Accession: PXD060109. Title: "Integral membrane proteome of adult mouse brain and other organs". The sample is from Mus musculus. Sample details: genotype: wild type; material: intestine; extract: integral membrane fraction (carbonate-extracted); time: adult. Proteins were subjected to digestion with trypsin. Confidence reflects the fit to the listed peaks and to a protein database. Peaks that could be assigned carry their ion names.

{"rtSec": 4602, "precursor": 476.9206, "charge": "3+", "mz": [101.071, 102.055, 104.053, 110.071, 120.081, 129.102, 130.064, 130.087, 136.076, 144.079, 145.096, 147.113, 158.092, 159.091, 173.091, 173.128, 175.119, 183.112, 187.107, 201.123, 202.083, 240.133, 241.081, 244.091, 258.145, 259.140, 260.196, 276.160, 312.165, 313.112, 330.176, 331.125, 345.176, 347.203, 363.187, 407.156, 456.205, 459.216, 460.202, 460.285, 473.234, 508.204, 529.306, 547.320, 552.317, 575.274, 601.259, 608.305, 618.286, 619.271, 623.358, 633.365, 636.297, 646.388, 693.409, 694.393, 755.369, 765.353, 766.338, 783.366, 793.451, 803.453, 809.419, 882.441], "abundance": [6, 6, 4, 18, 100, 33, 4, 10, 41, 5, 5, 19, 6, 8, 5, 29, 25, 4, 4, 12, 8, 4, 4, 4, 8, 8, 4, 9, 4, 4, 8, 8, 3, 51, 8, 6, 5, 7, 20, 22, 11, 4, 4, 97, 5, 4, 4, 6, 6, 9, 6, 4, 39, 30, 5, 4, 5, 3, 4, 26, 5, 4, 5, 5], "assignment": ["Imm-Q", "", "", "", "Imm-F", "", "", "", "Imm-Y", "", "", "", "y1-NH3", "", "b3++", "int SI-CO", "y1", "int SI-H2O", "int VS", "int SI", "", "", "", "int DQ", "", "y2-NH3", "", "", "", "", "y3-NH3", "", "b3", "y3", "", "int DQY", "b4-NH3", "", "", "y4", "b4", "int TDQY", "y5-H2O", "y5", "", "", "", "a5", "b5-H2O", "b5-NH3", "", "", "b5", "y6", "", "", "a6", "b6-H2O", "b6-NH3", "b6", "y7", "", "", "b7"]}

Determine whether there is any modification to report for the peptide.
Negative.

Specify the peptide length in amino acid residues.
Residues: 12.

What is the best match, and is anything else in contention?
1) KTDQYFVSIATR | firm

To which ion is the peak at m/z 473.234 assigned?
For m/z 473.234, the assignment is b4: the first 4 residues (KTDQ), charge 1+.

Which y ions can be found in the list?
y1, y3, y4, y5, y6 and y7.

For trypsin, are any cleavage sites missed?
The chain stayed uncut after K1, which makes 1.